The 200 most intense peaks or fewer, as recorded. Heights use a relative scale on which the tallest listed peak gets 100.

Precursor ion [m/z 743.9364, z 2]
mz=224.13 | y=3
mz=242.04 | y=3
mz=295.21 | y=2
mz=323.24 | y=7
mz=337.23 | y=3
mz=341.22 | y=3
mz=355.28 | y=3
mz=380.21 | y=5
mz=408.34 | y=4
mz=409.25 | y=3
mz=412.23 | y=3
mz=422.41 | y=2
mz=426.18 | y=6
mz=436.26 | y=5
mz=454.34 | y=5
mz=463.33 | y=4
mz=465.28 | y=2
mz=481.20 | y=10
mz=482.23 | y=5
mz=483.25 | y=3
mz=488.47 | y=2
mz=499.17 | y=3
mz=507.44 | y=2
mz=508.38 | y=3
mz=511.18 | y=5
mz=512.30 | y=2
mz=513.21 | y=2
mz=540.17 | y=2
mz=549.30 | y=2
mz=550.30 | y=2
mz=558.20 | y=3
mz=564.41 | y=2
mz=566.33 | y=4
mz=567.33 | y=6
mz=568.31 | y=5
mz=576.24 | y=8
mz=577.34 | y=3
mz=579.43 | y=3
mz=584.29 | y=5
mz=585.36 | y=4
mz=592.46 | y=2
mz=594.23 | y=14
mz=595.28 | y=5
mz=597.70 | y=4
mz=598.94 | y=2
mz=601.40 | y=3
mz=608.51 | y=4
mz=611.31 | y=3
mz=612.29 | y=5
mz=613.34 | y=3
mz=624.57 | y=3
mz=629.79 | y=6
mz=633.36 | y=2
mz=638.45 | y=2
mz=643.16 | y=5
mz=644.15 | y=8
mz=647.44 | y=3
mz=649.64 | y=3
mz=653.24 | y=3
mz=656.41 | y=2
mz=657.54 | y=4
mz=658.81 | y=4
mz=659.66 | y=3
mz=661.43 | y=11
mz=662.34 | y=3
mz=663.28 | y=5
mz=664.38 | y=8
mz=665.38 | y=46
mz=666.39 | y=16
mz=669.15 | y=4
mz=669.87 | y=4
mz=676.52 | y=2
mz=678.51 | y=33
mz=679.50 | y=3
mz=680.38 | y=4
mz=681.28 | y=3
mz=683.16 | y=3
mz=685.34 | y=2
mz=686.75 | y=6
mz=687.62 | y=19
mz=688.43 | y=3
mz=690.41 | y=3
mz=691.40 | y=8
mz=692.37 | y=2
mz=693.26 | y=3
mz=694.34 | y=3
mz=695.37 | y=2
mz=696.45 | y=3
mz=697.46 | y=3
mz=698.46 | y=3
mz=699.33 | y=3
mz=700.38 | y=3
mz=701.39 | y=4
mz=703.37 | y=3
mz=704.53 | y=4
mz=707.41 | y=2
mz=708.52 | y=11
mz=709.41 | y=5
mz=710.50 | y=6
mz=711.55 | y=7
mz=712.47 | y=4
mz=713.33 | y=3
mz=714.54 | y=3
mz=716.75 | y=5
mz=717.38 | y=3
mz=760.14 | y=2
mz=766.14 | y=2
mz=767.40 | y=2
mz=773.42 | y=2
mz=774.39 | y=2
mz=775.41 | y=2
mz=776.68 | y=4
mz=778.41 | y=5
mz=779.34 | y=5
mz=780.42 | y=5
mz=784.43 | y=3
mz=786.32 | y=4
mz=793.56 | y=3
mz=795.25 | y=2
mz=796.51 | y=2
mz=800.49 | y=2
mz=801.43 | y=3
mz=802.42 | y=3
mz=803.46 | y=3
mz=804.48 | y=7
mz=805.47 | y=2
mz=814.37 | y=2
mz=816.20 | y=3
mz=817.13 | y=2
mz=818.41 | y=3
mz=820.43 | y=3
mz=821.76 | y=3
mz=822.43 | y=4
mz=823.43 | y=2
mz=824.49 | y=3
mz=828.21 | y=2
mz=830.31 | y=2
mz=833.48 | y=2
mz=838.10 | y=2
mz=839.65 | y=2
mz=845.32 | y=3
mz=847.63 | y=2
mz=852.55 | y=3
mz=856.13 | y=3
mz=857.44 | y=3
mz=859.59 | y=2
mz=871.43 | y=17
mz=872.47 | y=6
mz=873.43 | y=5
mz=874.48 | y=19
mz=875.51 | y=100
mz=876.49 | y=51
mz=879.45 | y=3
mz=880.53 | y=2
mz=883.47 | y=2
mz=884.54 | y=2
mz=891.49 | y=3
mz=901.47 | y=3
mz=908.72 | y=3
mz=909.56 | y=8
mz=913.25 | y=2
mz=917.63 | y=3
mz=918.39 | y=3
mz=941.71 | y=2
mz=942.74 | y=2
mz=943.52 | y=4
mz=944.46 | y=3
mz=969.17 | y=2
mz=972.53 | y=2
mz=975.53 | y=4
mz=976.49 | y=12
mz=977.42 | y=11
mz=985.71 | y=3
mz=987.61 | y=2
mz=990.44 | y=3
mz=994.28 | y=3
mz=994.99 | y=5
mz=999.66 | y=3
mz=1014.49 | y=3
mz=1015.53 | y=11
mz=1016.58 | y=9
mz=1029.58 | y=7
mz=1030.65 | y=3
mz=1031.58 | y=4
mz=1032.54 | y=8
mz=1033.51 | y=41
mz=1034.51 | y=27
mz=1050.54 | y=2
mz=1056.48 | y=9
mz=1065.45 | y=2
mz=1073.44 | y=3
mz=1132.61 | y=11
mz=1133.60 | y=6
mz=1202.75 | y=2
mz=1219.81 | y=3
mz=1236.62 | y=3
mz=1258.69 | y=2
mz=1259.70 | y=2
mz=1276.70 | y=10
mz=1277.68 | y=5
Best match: LPGSVGTPLPGVQVR[+10.0083] (99%)
Modifications: a heavy SILAC label on R15 | Chemical formula: C60[13C]6H113N15[15N]4O19 | Mass error: +2.7 ppm | Explained intensity: 41% | Bond coverage: 8 of 14 | Taxon: Homo sapiens | Observed mass: 1485.858 Da | Residues the ladder does not order: G3-S4, G6-T7, P10-V12, Q13-R15
What each peak is: 412.23 y3; 426.18 a5; 594.23 b7-H2O; 595.28 b7-H2O iso1; 612.29 b7; 665.38 y6; 666.39 y6 iso1; 678.51 y14-H2O^2; 687.62 y14^2; 691.40 b8-H2O; 692.37 b8-H2O iso1; 778.41 y7; 822.43 b9; 823.43 b9 iso1; 875.51 y8; 876.49 y8 iso1; 901.47 b10-H2O; 976.49 y9 or b11; 1015.53 y10-H2O; 1033.51 y10; 1034.51 y10 iso1; 1132.61 y11; 1133.60 y11 iso1; 1258.69 y13-H2O; 1276.70 y13; 1277.68 y13 iso1

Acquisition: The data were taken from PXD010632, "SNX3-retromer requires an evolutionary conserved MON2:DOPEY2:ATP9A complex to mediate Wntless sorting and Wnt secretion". The sample derives from Homo sapiens. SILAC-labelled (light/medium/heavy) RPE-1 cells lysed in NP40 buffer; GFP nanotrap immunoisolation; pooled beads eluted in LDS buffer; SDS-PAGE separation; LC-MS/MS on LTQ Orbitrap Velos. Protein cleavage by trypsin. Spectra from LTQ Orbitrap Velos, fragmentation method CID. The fragment scans are low resolution (about ±0.5 m/z).